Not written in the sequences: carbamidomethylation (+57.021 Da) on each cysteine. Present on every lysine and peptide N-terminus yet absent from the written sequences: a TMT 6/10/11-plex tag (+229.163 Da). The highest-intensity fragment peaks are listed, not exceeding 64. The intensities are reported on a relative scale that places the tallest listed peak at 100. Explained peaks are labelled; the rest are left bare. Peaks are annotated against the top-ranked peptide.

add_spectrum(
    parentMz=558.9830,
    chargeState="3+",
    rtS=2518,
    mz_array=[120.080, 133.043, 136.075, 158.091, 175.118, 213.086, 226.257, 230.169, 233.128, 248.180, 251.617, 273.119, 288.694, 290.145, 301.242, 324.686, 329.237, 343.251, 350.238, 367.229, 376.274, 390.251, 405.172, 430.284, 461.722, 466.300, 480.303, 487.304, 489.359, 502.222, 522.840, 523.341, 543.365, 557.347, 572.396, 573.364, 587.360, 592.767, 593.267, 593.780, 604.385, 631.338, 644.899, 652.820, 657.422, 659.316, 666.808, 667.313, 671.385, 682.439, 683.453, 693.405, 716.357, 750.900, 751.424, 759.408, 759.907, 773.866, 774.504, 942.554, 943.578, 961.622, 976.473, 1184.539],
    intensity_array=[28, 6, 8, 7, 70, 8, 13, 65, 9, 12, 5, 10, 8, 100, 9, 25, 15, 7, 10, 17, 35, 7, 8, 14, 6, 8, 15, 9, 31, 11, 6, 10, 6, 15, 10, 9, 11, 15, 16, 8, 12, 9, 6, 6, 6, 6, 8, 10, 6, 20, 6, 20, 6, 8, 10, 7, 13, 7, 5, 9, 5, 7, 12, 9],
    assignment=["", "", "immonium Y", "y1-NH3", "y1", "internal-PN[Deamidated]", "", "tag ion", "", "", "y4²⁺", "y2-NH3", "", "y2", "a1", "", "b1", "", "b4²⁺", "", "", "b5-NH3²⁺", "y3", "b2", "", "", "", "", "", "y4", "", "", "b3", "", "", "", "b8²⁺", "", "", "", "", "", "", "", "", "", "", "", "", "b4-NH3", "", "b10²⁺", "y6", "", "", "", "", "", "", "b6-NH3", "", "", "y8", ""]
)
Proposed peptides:
- VTLRPYLTPN[Deamidated]DR (99%)
PTMs: deamidation on N10
Monoisotopic mass: 1673.9304 Da
Share of listed intensity explained: 48%
Cleavages seen: 9 of 11
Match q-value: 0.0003
Order taken from the database: P5-Y6, L7-T8

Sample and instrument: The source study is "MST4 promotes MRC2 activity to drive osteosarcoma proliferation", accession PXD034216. In terms of species, the sample is from Homo sapiens. Recorded for this sample: strain: SaOS-2; material: osteosarcoma cells; tmt mix: MST4 overexpression and empty vector control, three replicates each. The digestion used trypsin. Fragmentation: HCD; instrument: Orbitrap Fusion.